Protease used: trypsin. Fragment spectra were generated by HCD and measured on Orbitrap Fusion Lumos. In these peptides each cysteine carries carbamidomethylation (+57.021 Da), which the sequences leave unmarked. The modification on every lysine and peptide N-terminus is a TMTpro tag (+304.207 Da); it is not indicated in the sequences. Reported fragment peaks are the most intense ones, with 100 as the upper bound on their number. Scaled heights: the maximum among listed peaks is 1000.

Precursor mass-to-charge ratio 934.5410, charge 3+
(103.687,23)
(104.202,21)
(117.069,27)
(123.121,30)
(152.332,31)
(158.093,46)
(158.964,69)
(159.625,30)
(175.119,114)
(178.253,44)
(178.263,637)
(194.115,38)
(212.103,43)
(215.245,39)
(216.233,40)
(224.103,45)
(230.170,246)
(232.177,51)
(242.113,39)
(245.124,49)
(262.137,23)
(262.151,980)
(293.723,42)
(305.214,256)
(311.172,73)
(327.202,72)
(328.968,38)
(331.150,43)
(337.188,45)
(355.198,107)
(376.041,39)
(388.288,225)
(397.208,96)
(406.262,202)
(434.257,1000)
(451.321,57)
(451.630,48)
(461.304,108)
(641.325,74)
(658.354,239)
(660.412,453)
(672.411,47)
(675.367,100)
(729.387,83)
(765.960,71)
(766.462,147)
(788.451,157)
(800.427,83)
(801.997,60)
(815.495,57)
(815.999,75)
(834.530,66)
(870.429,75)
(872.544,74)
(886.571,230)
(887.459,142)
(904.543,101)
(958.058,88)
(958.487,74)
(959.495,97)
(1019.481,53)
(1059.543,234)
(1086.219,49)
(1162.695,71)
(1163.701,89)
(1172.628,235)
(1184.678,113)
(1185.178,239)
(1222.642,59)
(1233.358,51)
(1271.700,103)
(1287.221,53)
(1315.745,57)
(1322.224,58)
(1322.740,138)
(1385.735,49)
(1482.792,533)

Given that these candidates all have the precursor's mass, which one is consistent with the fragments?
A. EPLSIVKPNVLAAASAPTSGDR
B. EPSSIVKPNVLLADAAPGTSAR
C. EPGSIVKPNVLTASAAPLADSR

C: EPGSIVKPNVLTASAAPLADSR.

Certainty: 0.99
Annotation: y1-NH3 = 158.093; y1 = 175.119; internal-PN = 212.103; internal-PGS-H2O = 224.103; internal-PGS = 242.113; y2-NH3 = 245.124; y2 = 262.151; whole tag = 305.214; internal-PNV = 311.172; internal-NVL = 327.202; internal-PGSI = 355.198; internal-PLAD = 397.208; a1 = 406.262; b1 = 434.257; y6-NH3 = 641.325; y6 = 658.354; b7++ = 660.412; b4 = 675.367; y7 = 729.387; b9++ = 765.960; b5 = 788.451; y8 = 800.427; b10++ = 815.495; b10++ M+1 = 815.999; y9-NH3 = 870.429; internal-PGSIVK = 886.571; y9 = 887.459; y16++ = 958.058; y10 = 958.487; y11 = 1059.543; y12 = 1172.628; y21++ = 1184.678; y21++ M+1 = 1185.178; y13 = 1271.700; y14 = 1385.735; y15 = 1482.792